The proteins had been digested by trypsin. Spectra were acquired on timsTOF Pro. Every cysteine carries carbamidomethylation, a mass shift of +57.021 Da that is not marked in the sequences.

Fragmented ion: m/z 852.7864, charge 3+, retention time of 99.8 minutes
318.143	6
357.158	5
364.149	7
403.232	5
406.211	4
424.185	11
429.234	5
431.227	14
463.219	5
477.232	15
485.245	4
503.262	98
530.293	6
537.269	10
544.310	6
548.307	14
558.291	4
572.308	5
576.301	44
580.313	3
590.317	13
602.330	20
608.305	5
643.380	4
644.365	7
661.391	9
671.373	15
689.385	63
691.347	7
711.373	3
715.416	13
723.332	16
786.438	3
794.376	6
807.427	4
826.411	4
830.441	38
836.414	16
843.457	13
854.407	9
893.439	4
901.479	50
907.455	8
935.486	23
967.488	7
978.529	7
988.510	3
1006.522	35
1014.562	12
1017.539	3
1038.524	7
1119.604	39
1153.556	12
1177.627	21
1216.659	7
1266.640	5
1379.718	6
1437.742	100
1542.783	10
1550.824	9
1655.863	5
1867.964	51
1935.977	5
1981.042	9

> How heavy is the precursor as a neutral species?
2555.337 Da [(m/z − 1.00728) × 3].

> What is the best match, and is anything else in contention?
1. IVSEFIPGYIPYYLADLVPMQK (prob. 0.99)

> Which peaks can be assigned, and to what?
1437.74  y12
503.26  y4
689.39  b6
1867.96  y16
901.48  y8
576.30  b5
1119.60  b10
830.44  y7
1006.52  b9
1177.63  y10
602.33  y5
723.33  int PYYLAD
671.37  b6-H2O
477.23  int SEFI
431.23  int IPGY
548.31  a5
715.42  y6
843.46  b8
1014.56  y9
424.19  int PYY
1542.78  b13
537.27  int YIPY
1550.82  y13
1981.04  y17
661.39  a6
364.15  int SEF
978.53  a9
691.35  int PGYIPY
1216.66  b11
318.14  int PGY
1379.72  b12
429.23  b4
357.16  int PMQ
463.22  int VSEF
608.31  int PYYLA
1655.86  b14
558.29  b5-H2O
406.21  y3
988.51  b9-H2O
786.44  b7
580.31  y10-H2O 2+

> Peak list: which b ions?
b4, b5, b6, b7, b8, b9, b10, b11, b12, b13 and b14.

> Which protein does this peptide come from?
Vitellogenin (vtg1, Q92093, Oncorhynchus mykiss), residues 1297 to 1318; it is shared, with other genes numbering 22.

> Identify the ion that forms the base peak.
At m/z 1437.742 the ion is y12, which denotes the last 12 residues (PYYLADLVPMQK), charge 1+.

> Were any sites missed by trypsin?
The peptide contains none.